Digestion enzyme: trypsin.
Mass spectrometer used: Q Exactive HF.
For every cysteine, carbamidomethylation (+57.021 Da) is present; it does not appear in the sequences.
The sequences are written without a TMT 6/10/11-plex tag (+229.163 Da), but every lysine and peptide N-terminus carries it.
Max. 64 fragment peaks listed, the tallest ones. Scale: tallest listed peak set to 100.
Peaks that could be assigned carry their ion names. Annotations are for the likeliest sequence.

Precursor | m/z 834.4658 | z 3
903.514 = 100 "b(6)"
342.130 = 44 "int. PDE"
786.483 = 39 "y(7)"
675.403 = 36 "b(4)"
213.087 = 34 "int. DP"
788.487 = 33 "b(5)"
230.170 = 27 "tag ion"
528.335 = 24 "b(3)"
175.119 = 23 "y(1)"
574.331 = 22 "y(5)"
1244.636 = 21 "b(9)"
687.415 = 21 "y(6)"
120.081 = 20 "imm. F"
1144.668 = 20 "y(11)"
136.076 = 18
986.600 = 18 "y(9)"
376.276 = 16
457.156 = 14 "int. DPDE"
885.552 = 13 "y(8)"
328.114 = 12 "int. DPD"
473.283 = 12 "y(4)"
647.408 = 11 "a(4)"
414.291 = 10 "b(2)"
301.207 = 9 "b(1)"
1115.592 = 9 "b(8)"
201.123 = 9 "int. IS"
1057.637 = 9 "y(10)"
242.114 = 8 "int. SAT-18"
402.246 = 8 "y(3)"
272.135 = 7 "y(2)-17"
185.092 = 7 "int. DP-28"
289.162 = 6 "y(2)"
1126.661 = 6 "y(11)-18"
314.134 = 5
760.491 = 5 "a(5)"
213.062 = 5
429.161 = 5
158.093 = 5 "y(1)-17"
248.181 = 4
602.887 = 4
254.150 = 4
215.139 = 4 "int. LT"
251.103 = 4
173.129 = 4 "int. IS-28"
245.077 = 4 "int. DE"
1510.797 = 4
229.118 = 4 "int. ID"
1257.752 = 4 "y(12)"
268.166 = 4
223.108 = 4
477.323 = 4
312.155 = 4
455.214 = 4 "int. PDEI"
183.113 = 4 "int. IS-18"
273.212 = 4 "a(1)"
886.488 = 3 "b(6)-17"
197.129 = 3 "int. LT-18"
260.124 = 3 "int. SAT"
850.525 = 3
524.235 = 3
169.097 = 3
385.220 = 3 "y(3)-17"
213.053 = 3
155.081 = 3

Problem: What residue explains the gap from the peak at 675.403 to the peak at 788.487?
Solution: Gap of 113.084 observed, consistent with residue mass 113.084 for leucine or isoleucine (L/I).

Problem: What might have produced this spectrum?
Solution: ALNFIDPDEISATVVLTALNR, almost certain, 99%

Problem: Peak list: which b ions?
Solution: b1, b2, b3, b4, b5, b6, b8 and b9.

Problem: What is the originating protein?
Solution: 15-cis-phytoene desaturase (pds, P26294), residues 175 to 195 (other genes whose proteins hold it: 1).